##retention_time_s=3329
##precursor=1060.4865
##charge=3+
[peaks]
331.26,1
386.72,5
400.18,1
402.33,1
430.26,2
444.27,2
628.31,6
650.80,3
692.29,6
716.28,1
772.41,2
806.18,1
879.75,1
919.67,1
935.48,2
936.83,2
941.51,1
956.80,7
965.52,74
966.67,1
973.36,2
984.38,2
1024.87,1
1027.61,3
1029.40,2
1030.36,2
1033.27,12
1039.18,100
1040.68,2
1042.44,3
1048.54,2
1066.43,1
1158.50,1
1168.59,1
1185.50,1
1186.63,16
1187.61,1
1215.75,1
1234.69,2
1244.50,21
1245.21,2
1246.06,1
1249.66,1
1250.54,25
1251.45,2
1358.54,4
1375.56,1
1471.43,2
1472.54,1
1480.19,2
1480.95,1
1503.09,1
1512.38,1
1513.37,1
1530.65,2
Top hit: [TMT6plex]-TVM[Oxidation]DGGLESDGPNMTENGLEDESRPQR (99%)
PTMs: a TMT 6/10/11-plex tag on the N-terminus and oxidation on M3
Molecular formula: C124[13C]4H208N37[15N]O52S2
Calculated monoisotopic mass: 3178.4346 Da
Explained intensity: 45%
Bonds covered: 6 of 26
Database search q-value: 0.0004
Source protein: RNA-binding protein FXR2 (FXR2, P51116)
Position in protein: 558-584
Neutral mass: 3178.438 Da
Identified fragments:
* 386.72 = y(6)++
* 650.80 = y(11)++
* 692.29 = b(4)
* 772.41 = y(6)
* 965.52 = y(17)++
* 1048.54 = b(8)
* 1186.63 = y(10)
* 1187.61 = y(10) iso1
* 1244.50 = y(23)++
* 1250.54 = b(10)
* 1251.45 = b(10) iso1

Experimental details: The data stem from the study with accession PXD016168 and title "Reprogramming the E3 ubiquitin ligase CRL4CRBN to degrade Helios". Derived from Homo sapiens. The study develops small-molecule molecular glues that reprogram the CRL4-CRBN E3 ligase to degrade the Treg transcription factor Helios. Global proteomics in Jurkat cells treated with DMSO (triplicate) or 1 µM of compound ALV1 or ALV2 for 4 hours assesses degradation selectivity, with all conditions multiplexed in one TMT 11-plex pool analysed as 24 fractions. Sample details: run type: fraction series; strain: Jurkat; material: cells; health: T-cell acute lymphoblastic leukemia cell line; time: 4 hours; tmt channels: vehicle (DMSO) x3, ALV1 1 µM, ALV2 1 µM; fraction: 2. Protease used: trypsin. Tandem mass spectra were obtained on Orbitrap Fusion Lumos by means of CID fragmentation. MS2 resolution: low (0.5 m/z tolerance).